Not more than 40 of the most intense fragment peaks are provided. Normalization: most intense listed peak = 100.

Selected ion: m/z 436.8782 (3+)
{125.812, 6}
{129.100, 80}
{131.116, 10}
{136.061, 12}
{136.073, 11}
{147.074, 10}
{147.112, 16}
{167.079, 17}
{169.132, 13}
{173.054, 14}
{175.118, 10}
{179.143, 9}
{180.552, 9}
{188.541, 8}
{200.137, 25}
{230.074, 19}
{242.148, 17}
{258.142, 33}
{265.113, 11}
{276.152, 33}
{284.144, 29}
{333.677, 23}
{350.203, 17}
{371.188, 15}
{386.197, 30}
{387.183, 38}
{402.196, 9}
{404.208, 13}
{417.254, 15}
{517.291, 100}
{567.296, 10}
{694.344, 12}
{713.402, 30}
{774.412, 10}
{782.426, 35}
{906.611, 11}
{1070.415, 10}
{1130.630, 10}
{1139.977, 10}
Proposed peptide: GGDAKS[Phospho]PVLQEK
Est. probability: 99%
Other candidates: nothing close
PTMs: phosphorylation on S6
Calculated monoisotopic mass: 1307.6122 Da
Precursor mass error: +0.4 ppm
Explained intensity: 61%
Bond coverage: 5 of 11
Protein: Zinc finger protein 316 (ZNF316, A6NFI3)
Protein positions: 107-118
Species: Homo sapiens
Neutral mass: 1307.613 Da
Assignments: {"y4": 517.291, "y1-H2O": 129.100, "y3-NH3": 387.183, "y7-H3PO4": 782.426, "y2-H2O": 258.142, "y2": 276.152, "y3-H2O": 386.197, "internal-AK": 200.137, "b3": 230.074, "internal-LQ": 242.148, "y1": 147.112, "internal-LQE": 371.188, "internal-GD": 173.054, "y3": 404.208, "b8-H3PO4": 694.344}

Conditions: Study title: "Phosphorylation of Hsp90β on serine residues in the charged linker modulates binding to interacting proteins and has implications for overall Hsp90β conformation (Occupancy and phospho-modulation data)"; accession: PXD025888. Material from Homo sapiens was analysed. The data come from Orbitrap Fusion.